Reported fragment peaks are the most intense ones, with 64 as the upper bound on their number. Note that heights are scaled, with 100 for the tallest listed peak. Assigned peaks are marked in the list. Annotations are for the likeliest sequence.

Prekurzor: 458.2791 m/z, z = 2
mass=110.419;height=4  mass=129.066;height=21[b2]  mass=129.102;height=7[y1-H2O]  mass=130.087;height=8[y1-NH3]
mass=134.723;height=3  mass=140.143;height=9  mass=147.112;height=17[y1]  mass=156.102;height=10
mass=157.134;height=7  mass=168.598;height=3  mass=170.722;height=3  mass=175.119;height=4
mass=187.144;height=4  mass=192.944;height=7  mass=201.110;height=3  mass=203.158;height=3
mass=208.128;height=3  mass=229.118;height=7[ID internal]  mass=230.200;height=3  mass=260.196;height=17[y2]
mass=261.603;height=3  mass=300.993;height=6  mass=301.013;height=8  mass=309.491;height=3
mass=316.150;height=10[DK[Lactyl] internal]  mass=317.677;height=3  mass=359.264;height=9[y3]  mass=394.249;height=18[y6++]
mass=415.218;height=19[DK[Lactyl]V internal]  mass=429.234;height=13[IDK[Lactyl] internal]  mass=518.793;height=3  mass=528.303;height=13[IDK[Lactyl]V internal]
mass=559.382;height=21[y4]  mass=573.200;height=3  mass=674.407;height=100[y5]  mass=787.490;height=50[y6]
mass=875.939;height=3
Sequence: GAIDK[Lactyl]VLK
Confidence: 0.90
Mods: lactylation on K5 | Molecular formula: C41H74N10O13 | Monoisotopic mass: 914.5437 Da | Precursor error: -0.0 ppm | Matched intensity: 77% | Bond coverage: 6 of 7 | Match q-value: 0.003 | Residues whose order the peaks leave open: G1-A2

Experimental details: Biological source: Frankliniella sp. BIOUG14947-G11. Survey of lysine lactylation across the proteome of the western flower thrips, a vector of plant viruses. Whole thrips proteins were digested and lactylated peptides were enriched with an anti-lactyllysine antibody; there are no experimental groups. Experimental condition: material: whole insect; extract: anti-lactyllysine immunoaffinity enrichment. The peptides result from digestion with trypsin. Spectra from Q Exactive HF, fragmentation method HCD.